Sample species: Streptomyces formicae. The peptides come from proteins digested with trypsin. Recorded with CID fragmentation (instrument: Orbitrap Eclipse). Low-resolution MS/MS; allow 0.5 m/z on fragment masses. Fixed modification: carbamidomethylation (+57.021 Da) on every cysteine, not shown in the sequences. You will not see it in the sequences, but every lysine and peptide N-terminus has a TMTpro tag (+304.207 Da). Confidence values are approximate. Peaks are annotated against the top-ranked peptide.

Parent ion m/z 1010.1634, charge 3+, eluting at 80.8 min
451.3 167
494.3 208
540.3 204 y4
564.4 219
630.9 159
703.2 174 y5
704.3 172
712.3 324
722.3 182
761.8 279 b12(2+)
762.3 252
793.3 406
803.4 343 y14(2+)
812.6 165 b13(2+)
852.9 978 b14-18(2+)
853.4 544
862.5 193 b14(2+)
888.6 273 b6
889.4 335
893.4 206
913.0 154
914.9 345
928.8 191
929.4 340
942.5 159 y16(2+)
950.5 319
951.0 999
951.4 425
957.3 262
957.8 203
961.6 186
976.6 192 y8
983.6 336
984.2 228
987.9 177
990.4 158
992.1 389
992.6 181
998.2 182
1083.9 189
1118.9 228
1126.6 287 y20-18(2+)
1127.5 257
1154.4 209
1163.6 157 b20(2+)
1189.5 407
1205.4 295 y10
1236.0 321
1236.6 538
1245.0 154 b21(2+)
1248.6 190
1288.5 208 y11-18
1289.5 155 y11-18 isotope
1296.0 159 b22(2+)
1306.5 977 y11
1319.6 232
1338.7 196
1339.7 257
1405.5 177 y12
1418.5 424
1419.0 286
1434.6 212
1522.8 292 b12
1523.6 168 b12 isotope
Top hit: AGVVQEVSADYVTVTNDDGTYTTYR - 99%
Elemental formula: C125[13C]7H203N31[15N]2O48
Monoisotopic mass: 3027.4634 Da
Error: +1.6 ppm
Source protein: DNA-directed RNA polymerase subunit beta (rpoB, A0A291QE99)